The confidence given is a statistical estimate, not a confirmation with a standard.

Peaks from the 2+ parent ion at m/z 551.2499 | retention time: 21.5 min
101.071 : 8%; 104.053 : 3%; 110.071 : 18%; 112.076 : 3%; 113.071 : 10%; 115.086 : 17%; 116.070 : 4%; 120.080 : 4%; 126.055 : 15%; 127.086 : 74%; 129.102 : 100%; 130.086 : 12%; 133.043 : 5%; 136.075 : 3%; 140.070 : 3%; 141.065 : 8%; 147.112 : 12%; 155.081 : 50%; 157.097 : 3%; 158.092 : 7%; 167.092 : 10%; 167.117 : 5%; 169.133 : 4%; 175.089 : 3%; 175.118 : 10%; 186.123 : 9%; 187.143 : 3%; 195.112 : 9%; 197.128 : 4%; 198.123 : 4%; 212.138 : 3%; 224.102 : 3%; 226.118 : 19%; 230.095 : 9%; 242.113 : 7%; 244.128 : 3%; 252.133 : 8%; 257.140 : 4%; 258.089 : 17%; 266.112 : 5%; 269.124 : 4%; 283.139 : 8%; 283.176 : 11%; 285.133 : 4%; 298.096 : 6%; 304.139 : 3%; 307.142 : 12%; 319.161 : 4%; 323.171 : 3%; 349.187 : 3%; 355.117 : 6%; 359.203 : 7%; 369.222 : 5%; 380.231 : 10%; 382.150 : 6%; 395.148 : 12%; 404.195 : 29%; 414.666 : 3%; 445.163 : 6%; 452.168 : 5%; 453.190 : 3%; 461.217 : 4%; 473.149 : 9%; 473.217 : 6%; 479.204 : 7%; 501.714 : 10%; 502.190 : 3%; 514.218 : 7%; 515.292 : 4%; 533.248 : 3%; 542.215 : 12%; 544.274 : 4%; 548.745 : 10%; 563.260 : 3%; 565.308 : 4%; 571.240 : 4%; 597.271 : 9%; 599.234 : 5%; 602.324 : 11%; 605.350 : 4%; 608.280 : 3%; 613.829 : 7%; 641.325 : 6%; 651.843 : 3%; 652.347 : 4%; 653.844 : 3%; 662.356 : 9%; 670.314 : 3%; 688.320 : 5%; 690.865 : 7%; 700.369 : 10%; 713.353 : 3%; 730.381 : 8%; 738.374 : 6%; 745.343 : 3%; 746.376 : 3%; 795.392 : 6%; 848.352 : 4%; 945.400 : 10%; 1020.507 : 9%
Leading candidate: [+57.0215]-VPC[+57.0215]HFPC[+57.0215]K (35%)
Marked peaks:
| m/z | ion |
|---|---|
| 110.071 | immonium H |
| 120.080 | immonium F |
| 129.102 | a1 |
| 130.086 | y1-NH3 |
| 133.043 | immonium C(cam) |
| 147.112 | y1 |
| 157.097 | b1 |
| 307.142 | y2 |
| 395.148 | PC[+57.0215]H internal |
| 404.195 | y3 |
| 445.163 | C[+57.0215]HF internal |
| 533.248 | y4-H2O |
| 542.215 | PC[+57.0215]HF internal |
| 688.320 | y5 |
| 848.352 | y6 |
| 945.400 | y7 |

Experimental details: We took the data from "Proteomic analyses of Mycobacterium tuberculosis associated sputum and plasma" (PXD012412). Species listed for the study: Mycobacterium tuberculosis and Homo sapiens. Sample conditions: extract: FASP tryptic digest. The protein sample was treated with trypsin for digestion. Fragmentation was carried out by HCD, with Q Exactive as the instrument.